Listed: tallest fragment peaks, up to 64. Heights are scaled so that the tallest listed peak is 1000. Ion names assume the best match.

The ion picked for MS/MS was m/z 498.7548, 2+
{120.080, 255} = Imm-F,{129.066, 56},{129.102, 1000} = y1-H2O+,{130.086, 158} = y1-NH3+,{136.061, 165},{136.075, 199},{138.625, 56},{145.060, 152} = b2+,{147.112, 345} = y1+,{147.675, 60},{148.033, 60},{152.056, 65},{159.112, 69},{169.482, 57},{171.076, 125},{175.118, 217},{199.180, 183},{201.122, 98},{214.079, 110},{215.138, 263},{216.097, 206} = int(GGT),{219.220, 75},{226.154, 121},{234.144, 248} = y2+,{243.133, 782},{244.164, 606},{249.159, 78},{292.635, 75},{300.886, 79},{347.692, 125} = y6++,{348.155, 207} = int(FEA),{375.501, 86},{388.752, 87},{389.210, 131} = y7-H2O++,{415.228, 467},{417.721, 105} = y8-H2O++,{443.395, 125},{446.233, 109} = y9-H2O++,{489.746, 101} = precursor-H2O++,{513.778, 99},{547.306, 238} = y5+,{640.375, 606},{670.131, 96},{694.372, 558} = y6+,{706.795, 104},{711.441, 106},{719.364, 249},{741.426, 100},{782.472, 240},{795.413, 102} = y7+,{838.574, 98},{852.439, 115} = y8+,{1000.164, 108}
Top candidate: SGGTFEAISK
Confidence: 0.99
Theoretical neutral mass: 995.4924 Da; Order taken from the database: S1-G2, E6-I8

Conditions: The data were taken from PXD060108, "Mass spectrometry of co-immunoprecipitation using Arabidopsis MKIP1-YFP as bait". The sample under study is from Arabidopsis thaliana. The sample: strain: Col-0; extract: anti-YFP co-immunoprecipitate. Protease for the digest: trypsin. Spectra from Q Exactive. Where isotope peaks gave a fragment's charge, it was converted to its singly charged m/z.